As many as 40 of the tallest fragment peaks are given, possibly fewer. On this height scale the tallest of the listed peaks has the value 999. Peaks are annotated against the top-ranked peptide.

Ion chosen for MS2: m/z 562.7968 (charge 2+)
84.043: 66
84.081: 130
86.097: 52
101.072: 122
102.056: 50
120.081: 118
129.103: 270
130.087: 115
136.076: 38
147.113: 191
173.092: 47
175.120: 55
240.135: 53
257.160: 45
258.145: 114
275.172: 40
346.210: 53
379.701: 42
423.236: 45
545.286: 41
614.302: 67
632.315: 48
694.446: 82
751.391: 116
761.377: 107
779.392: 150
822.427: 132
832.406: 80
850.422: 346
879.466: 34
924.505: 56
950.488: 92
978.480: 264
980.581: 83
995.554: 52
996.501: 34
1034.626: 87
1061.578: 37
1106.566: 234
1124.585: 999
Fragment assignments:
1124.585 prec
850.422 b7
129.103 y1-18
978.480 b8
147.113 y1
779.392 b6
822.427 a7
84.081 immonium K-17
101.072 immonium Q
120.081 immonium F
751.391 a6
130.087 y1-17
258.145 y2-17
761.377 b6-18
950.488 a8
832.406 b7-18
614.302 b5-18
924.505 y7
346.210 y3
102.056 a1
632.315 b5
173.092 a2
257.160 y2-18
275.172 y2
Hits:
- EAQRFFAQK (prob. 0.99)
Modifications: none
Formula: C51H77N15O14
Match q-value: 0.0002
Protein match: Density-regulated protein (DENR, O43583)
Position in protein: 143-151
Observed mass: 1123.579 Da
Order not fixed by the main ion series: E1-A2, Q3-F5

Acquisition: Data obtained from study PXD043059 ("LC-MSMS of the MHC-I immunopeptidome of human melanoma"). The specimen is from Homo sapiens. Experimental condition: extract: MHC class I immunoprecipitated peptides. Note that the peptides were measured with no protease digestion. Acquisition instrument: orbitrap.